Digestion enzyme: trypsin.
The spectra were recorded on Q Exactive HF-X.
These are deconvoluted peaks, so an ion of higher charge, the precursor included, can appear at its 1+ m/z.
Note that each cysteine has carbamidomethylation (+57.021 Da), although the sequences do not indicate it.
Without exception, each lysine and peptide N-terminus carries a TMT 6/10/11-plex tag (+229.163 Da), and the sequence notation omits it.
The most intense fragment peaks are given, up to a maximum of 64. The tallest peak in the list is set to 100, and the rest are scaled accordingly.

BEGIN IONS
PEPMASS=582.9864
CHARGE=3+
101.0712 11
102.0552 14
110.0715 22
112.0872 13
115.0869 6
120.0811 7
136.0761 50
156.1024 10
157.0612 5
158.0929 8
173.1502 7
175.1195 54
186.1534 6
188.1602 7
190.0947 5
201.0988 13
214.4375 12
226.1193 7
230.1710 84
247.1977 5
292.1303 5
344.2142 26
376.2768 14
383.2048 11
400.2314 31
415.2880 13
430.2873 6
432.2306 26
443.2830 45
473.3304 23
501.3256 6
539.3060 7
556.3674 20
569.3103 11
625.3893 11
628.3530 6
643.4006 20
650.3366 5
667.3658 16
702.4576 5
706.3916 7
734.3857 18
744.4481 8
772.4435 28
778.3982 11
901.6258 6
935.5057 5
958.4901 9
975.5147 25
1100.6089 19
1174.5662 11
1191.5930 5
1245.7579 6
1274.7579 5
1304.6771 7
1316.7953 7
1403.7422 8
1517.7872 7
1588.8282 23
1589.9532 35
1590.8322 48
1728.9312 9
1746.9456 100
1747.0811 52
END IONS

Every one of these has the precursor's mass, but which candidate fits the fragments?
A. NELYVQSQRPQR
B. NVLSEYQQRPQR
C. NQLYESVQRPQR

Best fit: B
b and y ions that find a matching peak: 4 for A, 12 for B and 4 for C.

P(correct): 99%
Fragment annotation: imm. Q at 101.0712, imm. E at 102.0552, imm. R-NH3 at 112.0872, imm. Y at 136.0761, y1-NH3 at 158.0929, y1 at 175.1195, tag ion at 230.1710, b1 at 344.2142, y3-NH3 at 383.2048, y3 at 400.2314, a2 at 415.2880, b2 at 443.2830, y4-NH3 at 539.3060, b3 at 556.3674, b4-H2O at 625.3893, b4 at 643.4006, y5-NH3 at 667.3658, a5 at 744.4481, b5 at 772.4435, b6 at 935.5057, y7-NH3 at 958.4901, y7 at 975.5147, y9-NH3 at 1174.5662, y9 at 1191.5930, y10 at 1304.6771, y11 at 1403.7422, p at 1746.9456